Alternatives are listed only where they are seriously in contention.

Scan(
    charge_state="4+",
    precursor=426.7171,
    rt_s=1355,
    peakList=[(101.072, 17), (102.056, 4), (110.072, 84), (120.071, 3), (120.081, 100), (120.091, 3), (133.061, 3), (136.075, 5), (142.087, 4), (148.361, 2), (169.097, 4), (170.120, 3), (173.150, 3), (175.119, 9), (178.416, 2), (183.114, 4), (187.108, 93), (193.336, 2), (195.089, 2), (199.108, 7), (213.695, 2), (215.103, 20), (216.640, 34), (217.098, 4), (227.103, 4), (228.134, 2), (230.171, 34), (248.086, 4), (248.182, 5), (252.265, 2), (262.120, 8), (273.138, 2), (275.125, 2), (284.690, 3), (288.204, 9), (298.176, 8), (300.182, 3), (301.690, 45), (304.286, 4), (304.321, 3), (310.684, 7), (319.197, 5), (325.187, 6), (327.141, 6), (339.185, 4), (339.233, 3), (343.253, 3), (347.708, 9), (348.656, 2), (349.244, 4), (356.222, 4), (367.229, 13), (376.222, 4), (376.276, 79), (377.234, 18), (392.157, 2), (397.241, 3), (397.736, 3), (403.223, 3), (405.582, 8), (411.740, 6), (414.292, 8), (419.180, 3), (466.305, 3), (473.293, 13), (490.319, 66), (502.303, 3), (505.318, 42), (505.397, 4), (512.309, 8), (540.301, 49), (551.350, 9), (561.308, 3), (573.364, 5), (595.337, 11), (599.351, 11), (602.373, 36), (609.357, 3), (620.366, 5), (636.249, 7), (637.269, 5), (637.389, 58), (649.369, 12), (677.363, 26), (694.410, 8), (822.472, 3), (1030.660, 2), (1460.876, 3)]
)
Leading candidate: (tmt)-HVEVQVFGDHHGN 0.65; another sequence or form 0.35
Precursor neutral mass: 1702.839 Da
Fragment assignments: 101.072 is immonium Q, 102.056 is immonium E, 110.072 is immonium H, 120.081 is immonium F, 133.061 is y1, 230.171 is intact tag, 298.176 is b3(2+), 327.141 is y3, 339.233 is a1, 347.708 is b4(2+), 367.229 is b1, 392.157 is y7(2+), 403.223 is b5-NH3(2+), 411.740 is b5(2+), 466.305 is b2, 595.337 is b3, 636.249 is y6, 694.410 is b4, 822.472 is b5

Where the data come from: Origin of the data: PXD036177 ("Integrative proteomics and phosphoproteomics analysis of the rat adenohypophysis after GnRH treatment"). Sample origin: Rattus norvegicus. Experimental condition: material: adenohypophysis; multiplexed conditions: negative control and GnRH (gonadorelin) treated. Enzyme: trypsin. MS instrument: Q Exactive HF | fragmentation: HCD.